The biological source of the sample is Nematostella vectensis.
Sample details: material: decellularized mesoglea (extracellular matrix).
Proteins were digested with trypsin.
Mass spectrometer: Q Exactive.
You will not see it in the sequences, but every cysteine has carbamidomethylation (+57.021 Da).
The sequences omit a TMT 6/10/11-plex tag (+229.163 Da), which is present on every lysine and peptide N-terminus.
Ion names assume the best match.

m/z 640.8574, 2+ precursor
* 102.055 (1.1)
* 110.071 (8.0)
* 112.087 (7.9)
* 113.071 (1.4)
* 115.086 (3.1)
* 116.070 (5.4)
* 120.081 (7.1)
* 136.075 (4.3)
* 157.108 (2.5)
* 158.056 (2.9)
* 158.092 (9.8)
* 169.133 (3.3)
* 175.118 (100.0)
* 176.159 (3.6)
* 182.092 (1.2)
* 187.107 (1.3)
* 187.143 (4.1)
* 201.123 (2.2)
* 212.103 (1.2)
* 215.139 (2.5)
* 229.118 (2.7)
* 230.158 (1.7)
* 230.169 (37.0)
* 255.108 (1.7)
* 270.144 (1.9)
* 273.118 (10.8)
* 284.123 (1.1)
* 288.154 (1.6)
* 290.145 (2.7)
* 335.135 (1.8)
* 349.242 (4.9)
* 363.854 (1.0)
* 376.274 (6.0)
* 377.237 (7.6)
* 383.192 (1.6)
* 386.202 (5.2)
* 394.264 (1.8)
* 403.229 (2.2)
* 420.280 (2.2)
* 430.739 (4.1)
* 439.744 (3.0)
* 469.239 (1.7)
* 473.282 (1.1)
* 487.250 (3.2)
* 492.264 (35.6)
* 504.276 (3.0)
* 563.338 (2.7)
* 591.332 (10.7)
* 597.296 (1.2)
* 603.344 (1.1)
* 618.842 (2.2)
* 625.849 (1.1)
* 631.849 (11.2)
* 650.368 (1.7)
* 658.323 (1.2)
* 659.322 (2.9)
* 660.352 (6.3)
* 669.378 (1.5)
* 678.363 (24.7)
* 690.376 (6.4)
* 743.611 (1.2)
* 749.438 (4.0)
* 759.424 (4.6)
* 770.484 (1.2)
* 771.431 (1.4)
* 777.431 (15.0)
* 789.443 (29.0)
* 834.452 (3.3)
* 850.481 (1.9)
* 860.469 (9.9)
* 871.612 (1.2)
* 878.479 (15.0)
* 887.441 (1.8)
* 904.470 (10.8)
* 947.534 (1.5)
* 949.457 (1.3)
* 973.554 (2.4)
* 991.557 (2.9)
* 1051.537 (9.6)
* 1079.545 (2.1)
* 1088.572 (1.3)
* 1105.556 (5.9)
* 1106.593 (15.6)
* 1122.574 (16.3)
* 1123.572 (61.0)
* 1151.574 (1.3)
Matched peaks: y1+ at 175.118, y2+ at 290.145, y3+ at 403.229, y4+ at 504.276, y5+ at 603.344, y6+ at 690.376, y7+ at 789.443, y8+ at 904.470, b1+ at 377.237, b2+ at 492.264, b3+ at 591.332, b4+ at 678.363, b5+ at 777.431, b6+ at 878.479, b7+ at 991.557, b8+ at 1106.593, y1-H2O+ at 157.108, y1-NH3+ at 158.092, y2-NH3+ at 273.118, y3-NH3+ at 386.202, y4-NH3+ at 487.250, y7-H2O+ at 771.431, y8-NH3+ at 887.441, b4-H2O+ at 660.352, b5-H2O+ at 759.424, b6-H2O+ at 860.469, b7-H2O+ at 973.554, b8-H2O+ at 1088.572, a1+ at 349.242, a3+ at 563.338, a4+ at 650.368, a5+ at 749.438, a6+ at 850.481, precursor-H2O++ at 631.849, int VS at 187.107, int TL-CO at 187.143, int VT at 201.123, int TL at 215.139, int LD at 229.118, int SVT-H2O at 270.144, int SVT at 288.154, Imm-R-NH3 at 112.087, Imm-F at 120.081, whole tag at 230.169
Proposed sequence: FDVSVTLDR
Confidence: high, 99%
PTMs: only the fixed ones | Elemental formula: C54[13C]4H94N13[15N]O18 | Mass error: +2.1 ppm | Matched intensity: 71% | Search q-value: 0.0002 | Stretches of unproven order: none